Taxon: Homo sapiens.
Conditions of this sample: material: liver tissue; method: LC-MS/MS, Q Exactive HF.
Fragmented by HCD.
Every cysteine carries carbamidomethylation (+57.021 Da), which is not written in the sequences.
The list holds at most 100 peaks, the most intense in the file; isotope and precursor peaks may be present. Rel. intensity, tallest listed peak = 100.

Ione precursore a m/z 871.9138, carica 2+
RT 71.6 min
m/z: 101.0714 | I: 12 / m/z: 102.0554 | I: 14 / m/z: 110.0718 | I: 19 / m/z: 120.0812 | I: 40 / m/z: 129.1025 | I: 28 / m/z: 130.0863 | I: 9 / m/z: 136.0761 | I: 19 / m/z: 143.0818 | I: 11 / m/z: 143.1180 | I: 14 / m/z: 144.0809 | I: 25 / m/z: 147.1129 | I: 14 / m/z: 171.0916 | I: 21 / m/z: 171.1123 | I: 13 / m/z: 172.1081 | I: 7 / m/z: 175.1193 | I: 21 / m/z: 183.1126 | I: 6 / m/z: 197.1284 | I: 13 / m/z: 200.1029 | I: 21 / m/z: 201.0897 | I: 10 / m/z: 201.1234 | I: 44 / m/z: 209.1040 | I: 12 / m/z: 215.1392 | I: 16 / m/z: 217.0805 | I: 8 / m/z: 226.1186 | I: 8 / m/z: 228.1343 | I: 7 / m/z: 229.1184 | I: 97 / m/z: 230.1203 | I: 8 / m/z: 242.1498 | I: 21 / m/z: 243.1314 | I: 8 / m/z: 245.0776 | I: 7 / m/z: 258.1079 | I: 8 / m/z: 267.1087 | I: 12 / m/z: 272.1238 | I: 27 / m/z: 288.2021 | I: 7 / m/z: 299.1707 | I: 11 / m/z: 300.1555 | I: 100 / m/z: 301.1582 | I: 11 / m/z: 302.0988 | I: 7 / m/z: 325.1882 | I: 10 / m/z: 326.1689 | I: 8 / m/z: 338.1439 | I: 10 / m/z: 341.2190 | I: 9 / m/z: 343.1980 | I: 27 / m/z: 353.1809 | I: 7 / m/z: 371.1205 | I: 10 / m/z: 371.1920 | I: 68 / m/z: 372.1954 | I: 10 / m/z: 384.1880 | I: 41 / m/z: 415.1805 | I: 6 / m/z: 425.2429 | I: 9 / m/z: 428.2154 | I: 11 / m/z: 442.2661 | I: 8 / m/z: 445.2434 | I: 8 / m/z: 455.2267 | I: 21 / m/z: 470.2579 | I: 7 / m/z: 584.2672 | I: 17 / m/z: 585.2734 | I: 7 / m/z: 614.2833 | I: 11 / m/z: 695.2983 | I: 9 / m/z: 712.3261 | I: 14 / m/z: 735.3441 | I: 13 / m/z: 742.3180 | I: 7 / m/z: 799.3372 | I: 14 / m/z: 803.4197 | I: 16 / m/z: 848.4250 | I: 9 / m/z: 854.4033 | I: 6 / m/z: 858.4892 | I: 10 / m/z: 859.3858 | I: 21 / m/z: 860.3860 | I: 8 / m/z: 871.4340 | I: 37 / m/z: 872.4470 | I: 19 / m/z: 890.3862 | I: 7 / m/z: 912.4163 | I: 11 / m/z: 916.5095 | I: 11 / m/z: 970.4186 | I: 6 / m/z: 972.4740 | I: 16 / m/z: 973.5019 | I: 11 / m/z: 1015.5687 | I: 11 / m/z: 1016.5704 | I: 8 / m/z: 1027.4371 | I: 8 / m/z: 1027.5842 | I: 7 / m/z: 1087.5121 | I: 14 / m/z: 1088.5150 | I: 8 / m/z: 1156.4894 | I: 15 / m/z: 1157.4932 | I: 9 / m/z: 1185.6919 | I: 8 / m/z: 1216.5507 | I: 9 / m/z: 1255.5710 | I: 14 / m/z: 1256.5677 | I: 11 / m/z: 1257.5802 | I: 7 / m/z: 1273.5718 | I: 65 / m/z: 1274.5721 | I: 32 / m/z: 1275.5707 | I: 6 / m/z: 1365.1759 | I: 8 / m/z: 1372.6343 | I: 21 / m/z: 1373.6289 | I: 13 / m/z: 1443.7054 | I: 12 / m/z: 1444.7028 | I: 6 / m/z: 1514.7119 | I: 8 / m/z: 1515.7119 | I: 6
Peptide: VEAAVGEDLFQEAHEV 0.99
Modifications: none; Chemical formula: C76H115N19O28; Calculated mass: 1741.8159 Da; Precursor error: -1.6 ppm; Cleavages seen: 12 of 15; Organism: Homo sapiens; Order not shown by the fragments: V1-E2, H14-V16
Fragment annotation: y3 (384.1880) | y4 (455.2267) | y5 (584.2672) | y6 (712.3261) | y7 (859.3858) | y8 (972.4740) | y9 (1087.5121) | y10 (1216.5507) | y11 (1273.5718) | y12 (1372.6343) | y14 (1514.7119) | b2 (229.1184) | b3 (300.1555) | b4 (371.1920) | b5 (470.2579) | y6-NH3 (695.2983) | y11-H2O (1255.5710) | b4-H2O (353.1809) | a2 (201.1234) | a4 (343.1980) | a5 (442.2661) | int AA (143.0818) | int AV-CO (143.1180) | int AV (171.1123) | int AH (209.1040) | int ED-CO (217.0805) | int AVG (228.1343) | int AAV (242.1498) | int ED (245.0776) | int QE (258.1079) | int HE (267.1087) | int EAA (272.1238) | int AAVG (299.1707) | int GED (302.0988) | int EAH (338.1439) | int GEDL (415.1805) | Q immonium (101.0714) | E immonium (102.0554) | H immonium (110.0718) | F immonium (120.0812) | b2 isotope (230.1203) | b3 isotope (301.1582) | b4 isotope (372.1954) | y5 isotope (585.2734) | y7 isotope (860.3860) | y9 isotope (1088.5150) | y11-H2O isotope (1256.5677) | y11-H2O 2nd isotope (1257.5802) | y11 isotope (1274.5721) | y11 2nd isotope (1275.5707) | y12 isotope (1373.6289) | y14 isotope (1515.7119)